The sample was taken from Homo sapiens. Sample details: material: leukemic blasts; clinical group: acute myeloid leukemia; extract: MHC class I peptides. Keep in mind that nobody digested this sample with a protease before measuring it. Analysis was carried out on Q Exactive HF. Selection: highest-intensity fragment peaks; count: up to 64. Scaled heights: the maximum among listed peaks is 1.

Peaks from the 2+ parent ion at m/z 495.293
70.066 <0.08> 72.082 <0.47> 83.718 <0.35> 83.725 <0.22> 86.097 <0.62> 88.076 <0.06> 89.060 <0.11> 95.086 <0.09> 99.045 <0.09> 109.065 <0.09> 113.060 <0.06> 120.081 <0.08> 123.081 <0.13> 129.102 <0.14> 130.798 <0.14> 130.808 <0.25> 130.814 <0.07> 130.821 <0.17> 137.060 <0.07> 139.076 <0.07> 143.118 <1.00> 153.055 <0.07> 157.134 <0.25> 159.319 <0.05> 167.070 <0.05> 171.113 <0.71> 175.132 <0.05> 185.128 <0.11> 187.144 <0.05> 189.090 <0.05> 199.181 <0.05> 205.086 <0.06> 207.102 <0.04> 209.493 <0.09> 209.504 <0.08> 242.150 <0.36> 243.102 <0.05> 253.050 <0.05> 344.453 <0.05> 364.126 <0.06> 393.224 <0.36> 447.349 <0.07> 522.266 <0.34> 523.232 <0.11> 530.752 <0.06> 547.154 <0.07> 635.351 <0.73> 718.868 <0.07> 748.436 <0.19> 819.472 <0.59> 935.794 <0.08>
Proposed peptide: AVAILEARF (0.99)
PTMs: none
Elemental formula: C46H76N12O12
Monoisotopic mass: 988.5706 Da
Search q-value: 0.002
Species: Homo sapiens
Precursor neutral mass: 988.571 Da
What each peak is:
| m/z | ion |
|---|---|
| 72.082 | V immonium |
| 86.097 | L/I immonium |
| 120.081 | F immonium |
| 143.118 | a2 |
| 157.134 | AI-CO internal |
| 171.113 | b2 |
| 185.128 | AI internal |
| 242.150 | b3 |
| 393.224 | y3 |
| 522.266 | y4 |
| 635.351 | y5 |
| 748.436 | y6 |
| 819.472 | y7 |